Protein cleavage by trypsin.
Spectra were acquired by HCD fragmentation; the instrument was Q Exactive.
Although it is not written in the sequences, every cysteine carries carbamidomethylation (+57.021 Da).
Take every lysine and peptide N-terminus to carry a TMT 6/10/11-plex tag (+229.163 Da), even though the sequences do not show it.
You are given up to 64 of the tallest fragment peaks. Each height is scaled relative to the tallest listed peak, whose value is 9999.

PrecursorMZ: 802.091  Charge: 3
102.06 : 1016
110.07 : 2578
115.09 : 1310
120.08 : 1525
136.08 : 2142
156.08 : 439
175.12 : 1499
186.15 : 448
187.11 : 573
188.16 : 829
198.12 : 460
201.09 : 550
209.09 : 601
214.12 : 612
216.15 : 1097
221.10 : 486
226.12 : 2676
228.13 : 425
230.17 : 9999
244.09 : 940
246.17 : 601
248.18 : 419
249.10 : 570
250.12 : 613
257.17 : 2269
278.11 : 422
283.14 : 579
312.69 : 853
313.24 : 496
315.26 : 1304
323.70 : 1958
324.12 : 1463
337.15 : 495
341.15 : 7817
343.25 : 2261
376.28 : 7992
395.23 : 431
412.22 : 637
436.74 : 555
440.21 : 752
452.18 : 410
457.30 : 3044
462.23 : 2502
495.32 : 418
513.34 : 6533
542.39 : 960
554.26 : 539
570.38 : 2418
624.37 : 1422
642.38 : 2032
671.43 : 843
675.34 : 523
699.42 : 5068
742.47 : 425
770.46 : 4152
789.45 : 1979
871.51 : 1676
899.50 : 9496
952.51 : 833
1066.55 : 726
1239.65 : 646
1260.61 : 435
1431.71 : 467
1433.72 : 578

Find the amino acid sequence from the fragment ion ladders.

The precursor ion (m/z 802.091, charge 3+) has a neutral mass of 2403.251 Da.

Take water plus a proton (19.018) as the start and read the y series from the C-terminus:
y1 376.28: +357.26 = K(+229.16)
y2 513.34: +137.06 = H
y3 642.38: +129.04 = E
y4 789.45: +147.07 = F
y5 952.51: +163.06 = Y
y6 1066.55: +114.04 = N
Step from the final y ion to the whole peptide (MH+): 1337.71 = a stretch of undetermined residues

With a proton (1.007) as the starting point, the b ladder from the N-terminus reads:
b1 343.25: +342.24 = L/I with the terminal +229.16
b2 457.30: +114.05 = N
b3 570.38: +113.08 = L/I
b4 699.42: +129.04 = E
b5 770.46: +71.04 = A
b6 899.50: +129.04 = E
b(n) 1239.65: +340.15 = a stretch of undetermined residues

Across the two ladders, b 1239.65 to the complement of y 1066.55: 99.07 = V

Partial sequence: LNLEAE{340.15}VNYFEHK. Mass does not tell L from I, so L stands for either.

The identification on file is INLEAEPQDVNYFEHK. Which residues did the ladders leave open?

PQD weighs 340.138, for the gap of 340.15.
Calculated mass 2403.248 Da; observed 2403.251 Da.

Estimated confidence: 0.99
Fragment ions: {"230.17": "whole tag", "899.50": "b6", "376.28": "y1", "341.15": "PQD internal", "513.34": "y2", "699.42": "b4", "770.46": "b5", "457.30": "b2", "226.12": "PQ internal", "110.07": "Imm-H", "570.38": "b3", "257.17": "y2²⁺", "343.25": "b1", "136.08": "Imm-Y", "642.38": "y3", "789.45": "y4", "871.51": "a6", "120.08": "Imm-F", "624.37": "y3-H2O", "315.26": "a1", "102.06": "Imm-E", "542.39": "a3", "244.09": "QD internal", "312.69": "y3-H2O²⁺", "671.43": "a4", "952.51": "y5", "440.21": "PQDV internal", "1066.55": "y6", "1239.65": "b9", "250.12": "NY-CO internal", "214.12": "VN internal", "201.09": "EA internal", "554.26": "PQDVN internal", "198.12": "PQ-CO internal", "395.23": "y4²⁺", "228.13": "NL internal", "742.47": "a5", "278.11": "NY internal", "495.32": "y2-H2O"}